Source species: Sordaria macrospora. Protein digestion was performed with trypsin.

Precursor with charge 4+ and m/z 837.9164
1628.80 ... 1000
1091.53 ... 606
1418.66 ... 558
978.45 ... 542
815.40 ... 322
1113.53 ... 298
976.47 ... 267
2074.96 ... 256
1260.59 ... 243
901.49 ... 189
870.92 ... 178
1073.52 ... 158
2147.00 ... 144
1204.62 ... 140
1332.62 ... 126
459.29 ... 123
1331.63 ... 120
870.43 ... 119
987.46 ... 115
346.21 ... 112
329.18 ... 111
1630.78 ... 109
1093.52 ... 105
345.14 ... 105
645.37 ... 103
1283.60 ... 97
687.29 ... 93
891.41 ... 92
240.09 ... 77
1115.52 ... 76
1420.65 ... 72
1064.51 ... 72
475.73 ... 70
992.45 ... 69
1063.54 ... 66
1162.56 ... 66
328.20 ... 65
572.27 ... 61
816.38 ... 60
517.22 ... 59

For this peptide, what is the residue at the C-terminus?
Lysine, i.e. K.

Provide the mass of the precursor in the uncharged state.
The neutral mass is 3347.636 Da, from (m/z − 1.00728) × 4.

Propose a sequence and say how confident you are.
VTGDQADKYLIATSEQPISAFHSDEWLQAK
Posterior probability: 99%

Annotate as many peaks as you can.
y14 1628.80, b10 1091.53, y12 1418.66, b9 978.45, b8 815.40, y9 1113.53, y8 976.47, y10 1260.59, b10-H2O 1073.52, b11 1204.62, y11 13C 1332.62, y4 459.29, y11 1331.63, y15-NH3²⁺ 870.43, y3 346.21, y3-NH3 329.18, SEQ internal 345.14, y5 645.37, b7 687.29, y19-NH3²⁺ 1064.51, a10 1063.54, y3-H2O 328.20, b6 572.27

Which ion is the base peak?
The peak at m/z 1628.80 belongs to y14, i.e. the last 14 residues (PISAFHSDEWLQAK), charge 1+.

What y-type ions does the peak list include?
y3, y4, y5, y8, y9, y10, y11, y12 and y14.

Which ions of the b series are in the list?
b6, b7, b8, b9, b10 and b11.

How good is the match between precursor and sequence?
The calculated value is m/z 837.9150, and the resulting error is +1.6 ppm.